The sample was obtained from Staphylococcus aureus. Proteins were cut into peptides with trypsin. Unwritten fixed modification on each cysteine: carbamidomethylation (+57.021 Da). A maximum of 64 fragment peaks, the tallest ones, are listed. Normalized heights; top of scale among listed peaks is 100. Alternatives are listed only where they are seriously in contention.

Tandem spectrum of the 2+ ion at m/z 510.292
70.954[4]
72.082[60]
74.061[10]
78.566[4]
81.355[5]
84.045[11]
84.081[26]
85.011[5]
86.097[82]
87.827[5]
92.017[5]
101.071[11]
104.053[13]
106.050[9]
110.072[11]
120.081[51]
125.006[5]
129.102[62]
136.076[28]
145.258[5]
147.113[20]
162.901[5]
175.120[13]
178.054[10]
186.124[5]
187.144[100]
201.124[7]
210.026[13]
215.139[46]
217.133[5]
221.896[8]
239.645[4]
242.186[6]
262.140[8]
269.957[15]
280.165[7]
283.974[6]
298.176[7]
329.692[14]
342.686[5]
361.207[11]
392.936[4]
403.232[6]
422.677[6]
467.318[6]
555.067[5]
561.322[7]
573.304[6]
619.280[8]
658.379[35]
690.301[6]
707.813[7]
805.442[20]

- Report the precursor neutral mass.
  Multiplying (m/z − 1.00728) by 2 gives a neutral mass of 1018.569 Da.

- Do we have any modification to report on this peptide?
  Negative.

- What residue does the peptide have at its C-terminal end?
  Lysine, i.e. K.

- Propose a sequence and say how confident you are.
  TLFPTVVDK [high]

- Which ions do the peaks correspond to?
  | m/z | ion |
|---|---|
| 72.082 | imm. V |
| 74.061 | a(1) |
| 84.081 | imm. K-NH3 |
| 86.097 | imm. L/I |
| 120.081 | imm. F |
| 129.102 | y(1)-H2O |
| 147.113 | y(1) |
| 187.144 | a(2) |
| 201.124 | TV internal |
| 215.139 | b(2) |
| 262.140 | y(2) |
| 280.165 | PTV-H2O internal |
| 298.176 | PTV internal |
| 329.692 | y(6) 2+ |
| 361.207 | y(3) |
| 403.232 | y(7) 2+ |
| 561.322 | y(5) |
| 658.379 | y(6) |
| 805.442 | y(7) |

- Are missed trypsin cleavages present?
  No.

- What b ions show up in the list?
  b2.